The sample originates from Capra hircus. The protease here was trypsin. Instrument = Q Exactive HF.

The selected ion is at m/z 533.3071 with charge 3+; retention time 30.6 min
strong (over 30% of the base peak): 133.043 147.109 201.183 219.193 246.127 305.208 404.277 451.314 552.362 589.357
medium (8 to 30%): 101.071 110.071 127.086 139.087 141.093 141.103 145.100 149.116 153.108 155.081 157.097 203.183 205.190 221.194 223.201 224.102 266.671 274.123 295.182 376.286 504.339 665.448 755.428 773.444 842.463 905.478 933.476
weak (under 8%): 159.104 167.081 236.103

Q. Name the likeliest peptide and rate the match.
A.
#1 [iTRAQ8plex]-VQGPSC[Carbamidomethyl]ITK[iTRAQ8plex], probability 99%

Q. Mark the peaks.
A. 451.314 y(1) +K[iTRAQ8plex] | 552.362 y(2) +T | 665.448 y(3) +I | 404.277 b(1) +[iTRAQ8plex]-V | 589.357 b(3) +QG | 773.444 b(5) +PS | 933.476 b(6) +C[Carbamidomethyl] | 755.428 b(5)-H2O | 376.286 a(1) | 504.339 a(2) | 905.478 a(6) | 127.086 int GP-CO | 155.081 int GP | 246.127 int C[Carbamidomethyl]I-CO | 274.123 int C[Carbamidomethyl]I | 101.071 immonium Q | 133.043 immonium C(cam) | 305.208 whole tag

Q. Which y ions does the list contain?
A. y1, y2 and y3.